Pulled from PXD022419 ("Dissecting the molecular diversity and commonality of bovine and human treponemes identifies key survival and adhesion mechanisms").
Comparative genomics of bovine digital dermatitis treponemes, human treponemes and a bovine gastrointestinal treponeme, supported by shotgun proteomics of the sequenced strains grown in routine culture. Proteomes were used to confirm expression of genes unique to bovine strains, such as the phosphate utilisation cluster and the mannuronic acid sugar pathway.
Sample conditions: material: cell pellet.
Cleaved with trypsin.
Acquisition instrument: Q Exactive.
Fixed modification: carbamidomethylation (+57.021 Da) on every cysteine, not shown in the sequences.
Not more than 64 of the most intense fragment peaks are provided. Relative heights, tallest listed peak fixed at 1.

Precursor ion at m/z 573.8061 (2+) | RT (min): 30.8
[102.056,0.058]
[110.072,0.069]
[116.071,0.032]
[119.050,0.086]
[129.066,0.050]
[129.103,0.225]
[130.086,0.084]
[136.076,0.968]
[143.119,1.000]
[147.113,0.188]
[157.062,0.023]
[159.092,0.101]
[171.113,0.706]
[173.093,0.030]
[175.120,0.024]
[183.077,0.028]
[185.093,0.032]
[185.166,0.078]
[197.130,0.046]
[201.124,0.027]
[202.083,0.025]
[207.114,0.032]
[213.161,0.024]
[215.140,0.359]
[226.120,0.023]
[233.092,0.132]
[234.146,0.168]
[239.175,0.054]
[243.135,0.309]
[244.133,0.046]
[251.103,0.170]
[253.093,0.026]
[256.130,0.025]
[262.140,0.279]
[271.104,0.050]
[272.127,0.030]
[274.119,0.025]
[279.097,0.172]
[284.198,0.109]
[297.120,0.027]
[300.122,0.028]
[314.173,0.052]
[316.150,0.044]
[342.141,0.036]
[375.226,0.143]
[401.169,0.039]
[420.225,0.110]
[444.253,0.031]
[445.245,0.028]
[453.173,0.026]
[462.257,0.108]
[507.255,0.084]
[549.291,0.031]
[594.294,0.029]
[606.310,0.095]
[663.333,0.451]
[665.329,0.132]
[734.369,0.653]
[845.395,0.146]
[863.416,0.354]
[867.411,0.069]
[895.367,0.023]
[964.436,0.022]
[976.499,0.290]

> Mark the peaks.
147.113  y1
262.140  y2
375.226  y3
462.257  y4
549.291  y5
606.310  y6
663.333  y7
734.369  y8
863.416  y9
976.499  y10
171.113  b2
284.198  b3
129.103  y1-H2O
130.086  y1-NH3
244.133  y2-H2O
845.395  y9-H2O
143.119  a2
129.066  internal AG
185.166  internal VL-CO
201.124  internal SL
202.083  internal GGS
213.161  internal VL
215.140  internal LE-CO
243.135  internal LE
314.173  internal LEA
316.150  internal SLD
102.056  imm(E)

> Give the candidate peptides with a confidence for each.
1. AVLEAGGSSLDK | 99%
Another precursor seems to contribute: YDTTASSWSK, charge 2, m/z 573.26; its peaks: y2 234.146, b2 279.097, y3 420.225, y4 507.255, y5 594.294, y6 665.329